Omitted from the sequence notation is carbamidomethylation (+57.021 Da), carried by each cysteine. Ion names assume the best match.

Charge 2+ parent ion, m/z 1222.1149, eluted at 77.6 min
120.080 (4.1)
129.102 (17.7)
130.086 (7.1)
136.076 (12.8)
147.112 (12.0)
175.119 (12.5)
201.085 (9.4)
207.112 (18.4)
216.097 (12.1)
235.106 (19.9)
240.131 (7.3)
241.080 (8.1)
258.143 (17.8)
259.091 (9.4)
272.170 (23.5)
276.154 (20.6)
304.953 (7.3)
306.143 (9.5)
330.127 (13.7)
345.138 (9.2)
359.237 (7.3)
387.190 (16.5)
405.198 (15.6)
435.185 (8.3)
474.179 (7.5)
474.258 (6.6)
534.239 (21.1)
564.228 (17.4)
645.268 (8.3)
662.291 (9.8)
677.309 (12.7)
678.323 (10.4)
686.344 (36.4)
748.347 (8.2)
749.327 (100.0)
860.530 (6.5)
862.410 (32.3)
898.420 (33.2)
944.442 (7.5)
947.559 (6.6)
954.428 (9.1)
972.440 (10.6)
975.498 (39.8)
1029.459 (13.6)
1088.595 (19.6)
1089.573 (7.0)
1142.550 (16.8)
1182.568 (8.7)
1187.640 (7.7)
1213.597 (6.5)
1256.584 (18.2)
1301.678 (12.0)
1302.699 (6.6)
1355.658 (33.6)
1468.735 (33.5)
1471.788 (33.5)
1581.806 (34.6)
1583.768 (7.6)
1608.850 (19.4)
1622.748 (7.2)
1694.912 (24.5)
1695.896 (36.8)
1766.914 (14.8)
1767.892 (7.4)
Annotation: y1 +K (147.11), y2 +E (276.15), y3 +E (405.20), y4 +E (534.24), y5 +Q (662.29), y6 +S (749.33), y7 +I (862.41), y8 +L (975.50), y9 +I (1088.60), y10 +V (1187.64), y11 +N (1301.68), y13 +GL (1471.79), y14 +H (1608.85), y15 +S (1695.90), y16 +A (1766.91), b2 +AY (235.11), b3 +A (306.14), b4 +E (435.19), b5 +E (564.23), b6 +L (677.31), b7 +A (748.35), b9 +SH (972.44), b10 +G (1029.46), b11 +L (1142.55), b12 +N (1256.58), b13 +V (1355.66), b13²⁺ (678.32), b14 +I (1468.74), b15 +L (1581.81), b16 +I (1694.91), y1-H2O (129.10), y1-NH3 (130.09), y2-H2O (258.14), y3-H2O (387.19), y5-NH3 (645.27), b9-H2O (954.43), a2 (207.11), a9 (944.44), prec-NH3²⁺ (1213.60), AE internal (201.09), SQ internal (216.10), EE-H2O internal (241.08), EE internal (259.09), AEE internal (330.13), SQE internal (345.14), SQEE internal (474.18), imm Y (136.08)
Leading candidate: AYAEELASHGLNVILISQEEEK
Probability correct: 0.99
Modified residues: none; Mass error: -5.1 ppm; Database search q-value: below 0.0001; From protein: Inactive hydroxysteroid dehydrogenase-like protein 1 (Hsdl1, Q8BTX9); Species: Mus musculus; Observed mass: 2442.215 Da; Residues whose order the peaks leave open: A1-Y2

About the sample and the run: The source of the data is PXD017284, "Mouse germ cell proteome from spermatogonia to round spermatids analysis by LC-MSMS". The sample was taken from Mus musculus. The enzyme used for digestion was trypsin. These are HCD spectra acquired on Q Exactive HF.